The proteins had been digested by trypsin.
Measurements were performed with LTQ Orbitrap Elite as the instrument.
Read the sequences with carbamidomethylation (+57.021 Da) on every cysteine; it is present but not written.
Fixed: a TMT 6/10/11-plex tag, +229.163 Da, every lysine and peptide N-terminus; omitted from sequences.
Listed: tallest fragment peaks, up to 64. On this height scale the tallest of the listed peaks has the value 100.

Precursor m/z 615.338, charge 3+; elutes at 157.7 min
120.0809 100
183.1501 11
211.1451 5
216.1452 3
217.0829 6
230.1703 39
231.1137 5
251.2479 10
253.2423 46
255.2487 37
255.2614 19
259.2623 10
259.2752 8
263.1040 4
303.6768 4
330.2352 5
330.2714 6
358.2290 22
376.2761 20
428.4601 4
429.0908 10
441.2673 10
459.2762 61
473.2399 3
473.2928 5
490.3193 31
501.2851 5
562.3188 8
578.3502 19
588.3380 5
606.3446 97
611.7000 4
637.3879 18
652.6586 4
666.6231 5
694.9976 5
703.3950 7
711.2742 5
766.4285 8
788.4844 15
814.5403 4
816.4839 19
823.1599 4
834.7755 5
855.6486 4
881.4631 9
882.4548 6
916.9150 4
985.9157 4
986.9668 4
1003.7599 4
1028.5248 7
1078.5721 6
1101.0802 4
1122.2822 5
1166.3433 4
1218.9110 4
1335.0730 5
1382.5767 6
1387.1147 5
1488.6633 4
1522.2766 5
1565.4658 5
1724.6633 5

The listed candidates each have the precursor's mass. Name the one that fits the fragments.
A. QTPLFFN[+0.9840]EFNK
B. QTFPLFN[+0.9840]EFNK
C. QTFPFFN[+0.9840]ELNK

Option B. Matched b and y ions by option: 10 for A, 12 for B and 6 for C.

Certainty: 0.99
Peaks accounted for: y1 (376.2761); y2 (490.3193); y3 (637.3879); y4 (766.4285); y5 (881.4631); y6 (1028.5248); b1 (358.2290); b2 (459.2762); b3 (606.3446); b4 (703.3950); b5 (816.4839); b7 (1078.5721); y2-NH3 (473.2928); b2-H2O (441.2673); b3-H2O (588.3380); a1 (330.2352); a3 (578.3502); a5 (788.4844); int(PL-CO) (183.1501); int(PL) (211.1451); int(FN[+0.9840]) (263.1040); int(PLFN[+0.9840]) (473.2399); immonium F (120.0809); tag ion (230.1703)